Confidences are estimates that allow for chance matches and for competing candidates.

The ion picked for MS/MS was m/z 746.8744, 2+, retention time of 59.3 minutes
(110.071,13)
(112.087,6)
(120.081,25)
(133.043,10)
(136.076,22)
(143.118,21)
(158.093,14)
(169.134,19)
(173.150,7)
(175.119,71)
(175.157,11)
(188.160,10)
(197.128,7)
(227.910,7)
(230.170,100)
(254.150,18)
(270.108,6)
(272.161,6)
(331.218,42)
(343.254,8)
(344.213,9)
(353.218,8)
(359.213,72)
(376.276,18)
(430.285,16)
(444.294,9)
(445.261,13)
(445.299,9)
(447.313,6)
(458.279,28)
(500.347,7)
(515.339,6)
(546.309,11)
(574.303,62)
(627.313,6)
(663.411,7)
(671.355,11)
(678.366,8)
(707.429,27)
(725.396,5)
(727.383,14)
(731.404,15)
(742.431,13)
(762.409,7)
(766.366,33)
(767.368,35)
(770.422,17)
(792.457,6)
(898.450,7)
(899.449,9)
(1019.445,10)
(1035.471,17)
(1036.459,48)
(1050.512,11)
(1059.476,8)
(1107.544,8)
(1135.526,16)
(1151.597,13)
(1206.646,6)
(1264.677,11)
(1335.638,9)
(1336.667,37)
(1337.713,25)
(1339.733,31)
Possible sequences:
1) [TMT6plex]-EVPGDGNC[Carbamidomethyl]LFR	99%
Molecular formula: C61[13C]4H102N17[15N]O20S; Monoisotopic mass: 1491.7343 Da; Precursor mass error: -0.0 ppm; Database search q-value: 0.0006; From protein: OTU domain-containing protein 3 (OTUD3, Q5T2D3); Protein positions: 69-79; Precursor neutral mass: 1491.734 Da; Order not shown by the fragments: P3-D5, G6-N7, C8-F10
Fragment assignments:
* 175.119 = y1+
* 766.366 = y6+
* 1035.471 = y9+
* 359.213 = b1+
* 458.279 = b2+
* 727.383 = b5+
* 898.450 = b7+
* 158.093 = y1-NH3+
* 331.218 = a1+
* 430.285 = a2+
* 254.150 = internal VPG
* 270.108 = internal PGD
* 112.087 = imm. R-NH3
* 120.081 = imm. F
* 133.043 = imm. C(cam)
* 230.170 = cleaved tag

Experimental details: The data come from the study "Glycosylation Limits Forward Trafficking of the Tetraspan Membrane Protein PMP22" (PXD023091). Origin (species): Homo sapiens. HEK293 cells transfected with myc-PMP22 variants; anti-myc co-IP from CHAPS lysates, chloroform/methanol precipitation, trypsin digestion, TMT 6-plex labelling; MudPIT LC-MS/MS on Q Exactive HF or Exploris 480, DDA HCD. Recorded for this sample: strain: HEK293; material: cell lysate; treatment: anti-myc co-immunoprecipitation (PMP22 bait); extract: anti-myc immunoprecipitate; method: TMT 6-plex, MudPIT LC-MS/MS. The proteins underwent trypsin digestion. Fragmentation: HCD.